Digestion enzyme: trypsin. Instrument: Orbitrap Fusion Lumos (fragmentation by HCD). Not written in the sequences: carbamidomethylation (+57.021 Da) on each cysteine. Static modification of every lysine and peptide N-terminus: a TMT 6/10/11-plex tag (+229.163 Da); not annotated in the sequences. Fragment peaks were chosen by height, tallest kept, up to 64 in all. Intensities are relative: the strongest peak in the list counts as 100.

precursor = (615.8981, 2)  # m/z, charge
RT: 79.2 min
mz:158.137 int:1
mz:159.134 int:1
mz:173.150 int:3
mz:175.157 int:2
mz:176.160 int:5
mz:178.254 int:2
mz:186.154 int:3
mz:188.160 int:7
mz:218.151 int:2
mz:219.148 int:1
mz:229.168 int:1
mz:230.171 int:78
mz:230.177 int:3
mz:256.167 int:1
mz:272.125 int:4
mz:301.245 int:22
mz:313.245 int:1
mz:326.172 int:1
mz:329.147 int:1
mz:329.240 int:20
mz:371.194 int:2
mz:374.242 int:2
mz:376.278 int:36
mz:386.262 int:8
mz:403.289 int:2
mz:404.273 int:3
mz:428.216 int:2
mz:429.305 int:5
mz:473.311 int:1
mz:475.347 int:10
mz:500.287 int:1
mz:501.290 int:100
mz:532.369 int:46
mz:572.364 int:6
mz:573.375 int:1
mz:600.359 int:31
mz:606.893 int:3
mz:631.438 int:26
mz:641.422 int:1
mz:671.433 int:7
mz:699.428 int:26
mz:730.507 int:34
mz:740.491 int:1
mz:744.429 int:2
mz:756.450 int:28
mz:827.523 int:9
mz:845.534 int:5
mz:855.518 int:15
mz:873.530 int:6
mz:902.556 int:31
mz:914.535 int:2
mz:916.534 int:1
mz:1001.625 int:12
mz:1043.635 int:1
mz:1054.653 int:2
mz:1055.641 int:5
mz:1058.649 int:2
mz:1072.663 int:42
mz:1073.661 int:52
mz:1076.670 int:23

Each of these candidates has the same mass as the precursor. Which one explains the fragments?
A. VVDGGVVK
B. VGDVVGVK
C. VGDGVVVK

Final answer: B, VGDVVGVK.

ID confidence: almost certain
Peak assignments: [(230.171, "cleaved tag"), (256.167, "int(VVG)"), (272.125, "int(GDV)"), (301.245, "a1"), (329.240, "b1"), (371.194, "int(GDVV)"), (376.278, "y1"), (386.262, "b2"), (475.347, "y2"), (501.290, "b3"), (532.369, "y3"), (572.364, "a4"), (600.359, "b4"), (606.893, "precursor-H2O^2"), (631.438, "y4"), (671.433, "a5"), (699.428, "b5"), (730.507, "y5"), (756.450, "b6"), (827.523, "y6-H2O"), (845.534, "y6"), (855.518, "b7"), (902.556, "y7")]